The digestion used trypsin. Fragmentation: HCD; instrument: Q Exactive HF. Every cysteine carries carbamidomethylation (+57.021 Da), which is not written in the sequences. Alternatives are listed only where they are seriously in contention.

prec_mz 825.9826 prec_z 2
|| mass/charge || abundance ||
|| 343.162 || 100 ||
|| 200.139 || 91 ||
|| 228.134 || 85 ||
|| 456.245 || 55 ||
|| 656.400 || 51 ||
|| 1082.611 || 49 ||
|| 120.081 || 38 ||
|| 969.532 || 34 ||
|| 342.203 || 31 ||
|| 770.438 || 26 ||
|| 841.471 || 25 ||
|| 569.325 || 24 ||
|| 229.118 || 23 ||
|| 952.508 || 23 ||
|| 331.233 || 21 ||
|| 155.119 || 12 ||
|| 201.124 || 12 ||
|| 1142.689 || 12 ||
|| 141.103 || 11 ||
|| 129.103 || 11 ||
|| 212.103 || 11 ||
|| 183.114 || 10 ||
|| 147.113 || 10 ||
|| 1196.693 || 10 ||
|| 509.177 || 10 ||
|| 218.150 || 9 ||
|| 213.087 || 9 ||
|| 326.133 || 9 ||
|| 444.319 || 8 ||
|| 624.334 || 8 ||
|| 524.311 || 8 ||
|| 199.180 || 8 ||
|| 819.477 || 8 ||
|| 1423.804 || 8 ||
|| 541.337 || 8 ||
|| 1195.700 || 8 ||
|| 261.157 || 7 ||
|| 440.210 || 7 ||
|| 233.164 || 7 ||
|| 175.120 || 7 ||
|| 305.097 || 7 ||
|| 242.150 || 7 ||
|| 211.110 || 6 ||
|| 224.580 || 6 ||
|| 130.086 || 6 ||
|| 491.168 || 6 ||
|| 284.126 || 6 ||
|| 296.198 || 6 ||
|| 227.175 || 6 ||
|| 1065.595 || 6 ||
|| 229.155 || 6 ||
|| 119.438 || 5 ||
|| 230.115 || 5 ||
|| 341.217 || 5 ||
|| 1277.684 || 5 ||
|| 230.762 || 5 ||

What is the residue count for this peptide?
Its length is 15 residues.

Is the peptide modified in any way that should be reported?
No, nothing to report.

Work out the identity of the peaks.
{"y1": 147.113, "y2": 218.150, "y3": 331.233, "y4": 444.319, "y6": 656.400, "y7": 770.438, "y8": 841.471, "y9": 969.532, "y10": 1082.611, "y11": 1195.700, "y13": 1423.804, "b2": 228.134, "b3": 343.162, "b4": 456.245, "b5": 569.325, "y1-H2O": 129.103, "y1-NH3": 130.086, "y2-NH3": 201.124, "y5-H2O": 541.337, "y9-NH3": 952.508, "y10-NH3": 1065.595, "b2-NH3": 211.110, "b3-NH3": 326.133, "a2": 200.139, "internal LL-CO": 199.180, "internal NP": 212.103, "internal PD": 213.087, "internal LL": 227.175, "internal ID": 229.118, "internal LQ": 242.150, "internal IDL": 342.203, "internal NPDI": 440.210, "y11 isotope": 1196.693}

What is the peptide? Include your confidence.
  NIDLLLQANPDILAK	90%

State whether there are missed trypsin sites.
Count: 0.